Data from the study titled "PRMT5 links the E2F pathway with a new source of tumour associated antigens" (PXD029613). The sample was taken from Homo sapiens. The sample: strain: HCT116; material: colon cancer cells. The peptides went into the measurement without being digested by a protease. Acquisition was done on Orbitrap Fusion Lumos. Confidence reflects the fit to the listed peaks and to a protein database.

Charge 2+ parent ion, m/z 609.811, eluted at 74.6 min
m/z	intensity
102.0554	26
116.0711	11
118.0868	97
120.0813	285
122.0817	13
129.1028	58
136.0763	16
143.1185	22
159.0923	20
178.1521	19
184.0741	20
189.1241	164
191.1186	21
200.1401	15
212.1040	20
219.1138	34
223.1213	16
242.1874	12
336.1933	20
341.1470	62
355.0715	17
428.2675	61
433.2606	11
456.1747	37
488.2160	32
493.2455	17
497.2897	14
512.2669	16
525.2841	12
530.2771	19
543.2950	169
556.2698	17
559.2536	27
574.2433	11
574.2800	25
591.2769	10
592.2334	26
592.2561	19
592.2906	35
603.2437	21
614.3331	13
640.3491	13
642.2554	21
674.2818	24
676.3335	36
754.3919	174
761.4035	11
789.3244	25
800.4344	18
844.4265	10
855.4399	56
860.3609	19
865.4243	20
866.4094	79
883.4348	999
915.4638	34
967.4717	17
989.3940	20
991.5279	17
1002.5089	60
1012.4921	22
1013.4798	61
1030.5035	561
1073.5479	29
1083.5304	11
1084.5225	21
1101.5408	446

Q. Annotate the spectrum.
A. y1 at 118.09, y2 at 189.12, y3 at 336.19, y6 at 676.33, b2 at 242.19, b3 at 428.27, b4 at 543.30, b5 at 640.35, b6 at 754.39, b7 at 883.43, b8 at 1030.50, b9 at 1101.54, b4-H2O at 525.28, b7-H2O at 865.42, b7-NH3 at 866.41, b8-H2O at 1012.49, b8-NH3 at 1013.48, b9-H2O at 1083.53, b9-NH3 at 1084.52, a7 at 855.44, a8 at 1002.51, a9 at 1073.55, int FA-CO at 191.12, int PN at 212.10, int FA at 219.11, int PNE at 341.15, int DPNE at 456.17, int PNEF at 488.22, int PNEFA at 559.25, imm(E) at 102.06, imm(F) at 120.08, imm(W) at 159.09

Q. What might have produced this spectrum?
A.
* KLWDPNEFAV (0.99)

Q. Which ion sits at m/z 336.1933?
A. Peak at m/z 336.1933, assigned y3: the last 3 residues (FAV), charge 1+.

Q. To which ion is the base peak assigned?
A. m/z 883.4348 is due to b7, that is, the first 7 residues (KLWDPNE), charge 1+.

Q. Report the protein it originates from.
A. Protein EFR3 homolog A (EFR3A, Q14156), residues 265 to 274.

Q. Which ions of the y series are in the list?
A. y1, y2, y3 and y6.